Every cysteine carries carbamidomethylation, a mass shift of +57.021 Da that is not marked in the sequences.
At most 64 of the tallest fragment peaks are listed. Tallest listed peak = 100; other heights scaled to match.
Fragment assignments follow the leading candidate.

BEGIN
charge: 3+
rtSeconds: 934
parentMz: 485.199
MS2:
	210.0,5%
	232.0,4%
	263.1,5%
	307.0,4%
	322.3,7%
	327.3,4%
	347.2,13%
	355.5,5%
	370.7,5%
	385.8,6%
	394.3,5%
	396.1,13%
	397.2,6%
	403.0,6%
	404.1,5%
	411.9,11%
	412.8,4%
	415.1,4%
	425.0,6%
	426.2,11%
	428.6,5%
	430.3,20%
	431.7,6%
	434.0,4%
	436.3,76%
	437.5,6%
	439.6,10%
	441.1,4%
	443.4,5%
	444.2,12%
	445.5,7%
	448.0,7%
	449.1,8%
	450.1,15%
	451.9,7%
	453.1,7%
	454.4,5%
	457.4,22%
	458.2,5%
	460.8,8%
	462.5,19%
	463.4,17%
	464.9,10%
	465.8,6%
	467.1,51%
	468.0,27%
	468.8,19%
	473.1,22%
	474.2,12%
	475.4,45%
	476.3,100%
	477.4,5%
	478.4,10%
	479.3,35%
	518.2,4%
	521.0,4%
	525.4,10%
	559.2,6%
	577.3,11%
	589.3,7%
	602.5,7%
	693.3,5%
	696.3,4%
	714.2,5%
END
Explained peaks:
577.3  y5
714.2  b7
439.6  b8++
444.2  y4-H2O
430.3  b8-H2O++
479.3  prec-H2O+++
Candidates:
#1 HGSDSETYDTEGR [95%]
Calculated monoisotopic mass: 1452.5753 Da
Explained intensity: 11%
Backbone bonds with an ion: 2 of 12
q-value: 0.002
Neutral mass: 1452.575 Da

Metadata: Protein cleavage by trypsin. Spectra were acquired by CID fragmentation. Fragment tolerance: 0.5 m/z.